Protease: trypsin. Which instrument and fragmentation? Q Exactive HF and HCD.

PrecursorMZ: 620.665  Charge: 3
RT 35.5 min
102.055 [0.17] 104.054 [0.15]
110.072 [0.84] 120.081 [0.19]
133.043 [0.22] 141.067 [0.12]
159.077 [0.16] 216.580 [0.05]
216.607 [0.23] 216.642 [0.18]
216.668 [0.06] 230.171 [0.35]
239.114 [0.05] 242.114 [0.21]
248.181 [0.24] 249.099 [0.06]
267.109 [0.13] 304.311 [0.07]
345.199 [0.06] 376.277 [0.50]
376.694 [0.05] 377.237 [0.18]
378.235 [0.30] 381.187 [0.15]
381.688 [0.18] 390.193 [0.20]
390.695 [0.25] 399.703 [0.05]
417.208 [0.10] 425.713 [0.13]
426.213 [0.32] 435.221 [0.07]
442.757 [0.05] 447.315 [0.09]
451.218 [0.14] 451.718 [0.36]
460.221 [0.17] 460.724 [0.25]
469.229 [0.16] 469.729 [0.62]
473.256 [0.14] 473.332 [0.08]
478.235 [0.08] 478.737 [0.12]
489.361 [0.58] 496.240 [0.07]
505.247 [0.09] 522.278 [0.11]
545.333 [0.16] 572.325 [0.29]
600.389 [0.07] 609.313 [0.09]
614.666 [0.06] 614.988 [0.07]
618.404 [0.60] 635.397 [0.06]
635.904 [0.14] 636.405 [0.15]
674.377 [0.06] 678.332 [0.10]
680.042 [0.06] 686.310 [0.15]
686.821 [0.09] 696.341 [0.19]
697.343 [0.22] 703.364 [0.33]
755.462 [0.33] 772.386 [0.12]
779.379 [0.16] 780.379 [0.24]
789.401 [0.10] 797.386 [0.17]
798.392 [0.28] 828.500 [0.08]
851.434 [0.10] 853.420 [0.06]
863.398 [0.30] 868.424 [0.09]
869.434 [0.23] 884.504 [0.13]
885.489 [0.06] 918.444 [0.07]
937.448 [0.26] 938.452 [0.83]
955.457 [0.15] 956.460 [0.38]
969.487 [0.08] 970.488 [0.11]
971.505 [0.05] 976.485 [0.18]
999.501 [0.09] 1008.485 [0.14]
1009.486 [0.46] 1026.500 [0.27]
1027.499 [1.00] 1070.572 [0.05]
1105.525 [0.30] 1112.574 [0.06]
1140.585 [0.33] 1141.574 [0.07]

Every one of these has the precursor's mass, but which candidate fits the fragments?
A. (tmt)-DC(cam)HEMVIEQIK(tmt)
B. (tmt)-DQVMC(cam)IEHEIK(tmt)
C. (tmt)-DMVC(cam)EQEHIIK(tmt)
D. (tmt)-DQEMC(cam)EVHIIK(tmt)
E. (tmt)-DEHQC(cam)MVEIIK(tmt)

It is B, (tmt)-DQVMC(cam)IEHEIK(tmt). Matching b and y ions: 5 for A, 15 for B, 4 for C, 5 for D and 4 for E.

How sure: 99%
Ions assigned:
mz,ion
102.055,immonium E
104.054,immonium M
110.072,immonium H
133.043,immonium C(cam)
230.171,whole tag
345.199,b1
376.277,y1
378.235,y4++
442.757,y5++
473.256,b2
489.361,y2
572.325,b3
600.389,y3-H2O
614.666,p-H2O+++
614.988,p-NH3+++
618.404,y3
686.310,b9++
703.364,b4
755.462,y4
863.398,b5
884.504,y5
976.485,b6
1105.525,b7
1140.585,y7-NH3